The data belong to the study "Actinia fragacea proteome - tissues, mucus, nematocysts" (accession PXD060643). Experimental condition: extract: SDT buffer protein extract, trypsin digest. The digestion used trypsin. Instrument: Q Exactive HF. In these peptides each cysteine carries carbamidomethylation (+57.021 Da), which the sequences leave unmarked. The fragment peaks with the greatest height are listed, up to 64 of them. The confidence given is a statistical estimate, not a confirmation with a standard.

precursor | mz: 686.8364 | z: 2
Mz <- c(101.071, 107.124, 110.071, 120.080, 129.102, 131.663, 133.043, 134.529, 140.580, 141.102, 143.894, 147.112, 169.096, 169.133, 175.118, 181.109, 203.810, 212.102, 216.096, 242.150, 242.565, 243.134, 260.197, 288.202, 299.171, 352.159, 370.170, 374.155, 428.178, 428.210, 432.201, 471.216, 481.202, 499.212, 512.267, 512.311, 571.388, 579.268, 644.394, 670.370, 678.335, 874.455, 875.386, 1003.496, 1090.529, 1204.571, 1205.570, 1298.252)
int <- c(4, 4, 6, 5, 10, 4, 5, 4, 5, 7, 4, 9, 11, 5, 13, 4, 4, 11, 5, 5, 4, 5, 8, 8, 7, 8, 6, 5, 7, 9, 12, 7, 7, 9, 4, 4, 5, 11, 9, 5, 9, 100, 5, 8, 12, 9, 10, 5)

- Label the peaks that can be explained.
  175.12 (y1) | 432.20 (y3) | 579.27 (y4) | 678.34 (y5) | 874.46 (y7) | 1003.50 (y8) | 1090.53 (y9) | 1204.57 (y10) | 169.10 (b2) | 370.17 (b4) | 499.21 (b5) | 352.16 (b4-H2O) | 481.20 (b5-H2O) | 141.10 (a2) | 471.22 (a5) | 212.10 (PN internal) | 428.18 (PNSE internal) | 120.08 (immonium F) | 133.04 (immonium C(cam)) | 1205.57 (y10 isotope)

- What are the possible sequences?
  1. APNSEPVVFPCR [99%]

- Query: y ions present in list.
  y1, y3, y4, y5, y7, y8, y9 and y10.